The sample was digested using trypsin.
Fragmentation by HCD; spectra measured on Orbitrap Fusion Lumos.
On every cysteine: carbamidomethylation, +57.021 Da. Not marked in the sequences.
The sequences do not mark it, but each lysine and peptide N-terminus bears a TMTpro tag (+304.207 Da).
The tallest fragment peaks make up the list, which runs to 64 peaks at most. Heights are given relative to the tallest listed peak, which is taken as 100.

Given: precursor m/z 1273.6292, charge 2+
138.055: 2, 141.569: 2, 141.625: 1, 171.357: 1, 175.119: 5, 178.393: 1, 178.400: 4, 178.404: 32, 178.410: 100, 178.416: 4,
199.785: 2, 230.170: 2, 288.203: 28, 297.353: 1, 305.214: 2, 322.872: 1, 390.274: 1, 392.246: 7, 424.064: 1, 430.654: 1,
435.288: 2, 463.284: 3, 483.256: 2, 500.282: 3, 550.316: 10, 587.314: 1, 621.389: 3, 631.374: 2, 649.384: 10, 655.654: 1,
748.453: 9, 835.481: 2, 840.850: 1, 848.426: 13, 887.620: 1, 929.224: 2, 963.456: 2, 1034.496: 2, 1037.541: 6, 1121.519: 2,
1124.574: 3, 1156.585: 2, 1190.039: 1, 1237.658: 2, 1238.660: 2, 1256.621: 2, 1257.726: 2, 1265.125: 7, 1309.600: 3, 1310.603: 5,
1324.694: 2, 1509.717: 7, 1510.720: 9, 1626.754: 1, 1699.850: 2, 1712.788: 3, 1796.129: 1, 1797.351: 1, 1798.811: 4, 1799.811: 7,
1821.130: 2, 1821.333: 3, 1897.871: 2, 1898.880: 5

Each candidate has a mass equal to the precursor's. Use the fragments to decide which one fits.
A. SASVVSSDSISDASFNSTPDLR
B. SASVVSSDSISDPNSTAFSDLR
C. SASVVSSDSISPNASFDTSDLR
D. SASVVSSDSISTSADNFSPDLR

Option: D; peptide: SASVVSSDSISTSADNFSPDLR.

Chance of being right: 0.99
Labelled peaks: y2 (288.203), y7 (848.426), b4 (649.384), b3 (550.316), b5 (748.453), y14+i (1510.720), y17+i (1799.811), b1 (392.246), y14 (1509.717), prec-NH3²⁺ (1265.125), b8 (1037.541), y1 (175.119), y12+i (1310.603), y17 (1798.811), y12 (1309.600), y4 (500.282), b2 (463.284), a4 (621.389), b9 (1124.574), b4-H2O (631.374), b6 (835.481), whole tag (305.214), y4-NH3 (483.256), y9 (1034.496), a2 (435.288), y18 (1897.871), b10+i (1238.660), y10 (1121.519), b11 (1324.694), y8 (963.456), b10 (1237.658), y5 (587.314)